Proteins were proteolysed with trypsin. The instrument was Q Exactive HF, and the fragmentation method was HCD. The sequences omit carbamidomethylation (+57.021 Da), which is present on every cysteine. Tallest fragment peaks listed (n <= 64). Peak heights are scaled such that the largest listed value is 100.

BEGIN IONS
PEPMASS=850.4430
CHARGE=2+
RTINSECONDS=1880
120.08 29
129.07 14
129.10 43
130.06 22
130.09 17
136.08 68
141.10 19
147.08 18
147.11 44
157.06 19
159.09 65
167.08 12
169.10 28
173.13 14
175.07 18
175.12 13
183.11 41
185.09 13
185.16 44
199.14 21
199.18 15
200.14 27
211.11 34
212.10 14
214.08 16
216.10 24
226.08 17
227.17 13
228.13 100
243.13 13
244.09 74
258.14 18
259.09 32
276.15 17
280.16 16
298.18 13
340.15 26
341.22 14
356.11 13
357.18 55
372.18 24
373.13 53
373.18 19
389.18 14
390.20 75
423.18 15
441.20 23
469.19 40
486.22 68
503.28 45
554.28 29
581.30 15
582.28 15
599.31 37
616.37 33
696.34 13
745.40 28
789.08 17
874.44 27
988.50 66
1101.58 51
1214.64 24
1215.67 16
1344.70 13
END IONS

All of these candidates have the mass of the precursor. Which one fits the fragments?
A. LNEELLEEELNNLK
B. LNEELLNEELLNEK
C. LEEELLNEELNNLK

LNEELLNEELLNEK, option B. Matched b and y ions: 8 for A, 14 for B and 3 for C.

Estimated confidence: 99%
Fragment ions: y1-H2O (129.10), y1-NH3 (130.09), y1 (147.11), internal-LL-CO (199.18), a2 (200.14), b2-NH3 (211.11), internal-NE-CO (216.10), internal-NE-H2O (226.08), internal-LL (227.17), b2 (228.13), internal-EL (243.13), internal-NE (244.09), y2-H2O (258.14), internal-EE (259.09), y2 (276.15), b3-NH3 (340.15), internal-LLN (341.22), b3 (357.18), internal-EEL (372.18), y3-NH3 (373.18), y3 (390.20), b4-NH3 (469.19), b4 (486.22), y4 (503.28), b5-H2O (581.30), b5-NH3 (582.28), b5 (599.31), y5 (616.37), y6 (745.40), y7 (874.44), y8 (988.50), y9 (1101.58), y10 (1214.64)